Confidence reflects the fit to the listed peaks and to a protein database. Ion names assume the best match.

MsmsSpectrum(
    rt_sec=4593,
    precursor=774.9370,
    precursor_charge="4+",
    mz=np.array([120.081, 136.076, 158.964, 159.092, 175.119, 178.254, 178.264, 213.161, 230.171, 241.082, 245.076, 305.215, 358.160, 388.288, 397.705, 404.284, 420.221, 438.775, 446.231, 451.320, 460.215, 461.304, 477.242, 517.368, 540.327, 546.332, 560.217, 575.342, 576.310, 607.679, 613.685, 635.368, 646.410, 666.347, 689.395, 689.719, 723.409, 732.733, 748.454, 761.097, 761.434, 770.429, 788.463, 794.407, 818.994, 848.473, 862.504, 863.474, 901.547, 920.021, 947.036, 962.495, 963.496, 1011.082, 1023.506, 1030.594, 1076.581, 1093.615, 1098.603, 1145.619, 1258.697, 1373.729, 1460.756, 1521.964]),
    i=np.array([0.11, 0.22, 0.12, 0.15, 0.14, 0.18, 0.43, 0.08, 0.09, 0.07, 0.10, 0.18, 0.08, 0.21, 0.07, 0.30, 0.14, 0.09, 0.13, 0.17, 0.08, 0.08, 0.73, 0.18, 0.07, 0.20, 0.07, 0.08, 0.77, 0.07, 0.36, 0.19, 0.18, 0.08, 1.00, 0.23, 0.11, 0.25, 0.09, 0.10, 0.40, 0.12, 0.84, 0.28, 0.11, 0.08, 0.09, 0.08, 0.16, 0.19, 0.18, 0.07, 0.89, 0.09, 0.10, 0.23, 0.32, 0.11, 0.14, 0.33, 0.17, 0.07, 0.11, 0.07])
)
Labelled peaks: y7 689.395; y8 788.463; y6 576.310; y5 477.242; b11³⁺ 613.685; y11 1145.619; b14³⁺ 732.733; b13³⁺ 689.719; y10 1030.594; b9³⁺ 546.332; K(+304.21)SD internal 635.368; b11²⁺ 920.021; y15²⁺ 947.036; intact tag 305.215; y12 1258.697; y9 901.547; b14²⁺ 1098.603; y4 420.221; y1 175.119; b15³⁺ 770.429; b9²⁺ 818.994; y14 1460.756; ED internal 245.076; SDLK(+304.21) internal 748.454; b10²⁺ 862.504; LED internal 358.160; b2 213.161; y5-NH3 460.215; b10³⁺ 575.342; y13 1373.729
Peptide call: VLEDSDLK(+304.21)K(+304.21)SDIDEIVLVGGSTR
Confidence: very high
Close rivals: none found
Chemical formula: C122[13C]14H232N30[15N]4O46; Theoretical neutral mass: 3095.7211 Da; Share of listed intensity explained: 56%; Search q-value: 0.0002; Protein match: Endoplasmic reticulum chaperone BiP (Hspa5, P20029); Precursor neutral mass: 3095.719 Da

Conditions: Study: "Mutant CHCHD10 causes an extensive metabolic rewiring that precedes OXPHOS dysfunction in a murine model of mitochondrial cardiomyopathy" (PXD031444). The sample derives from Mus musculus. Sample conditions: material: heart. Proteins were digested with trypsin. Measured on Orbitrap Fusion Lumos (HCD).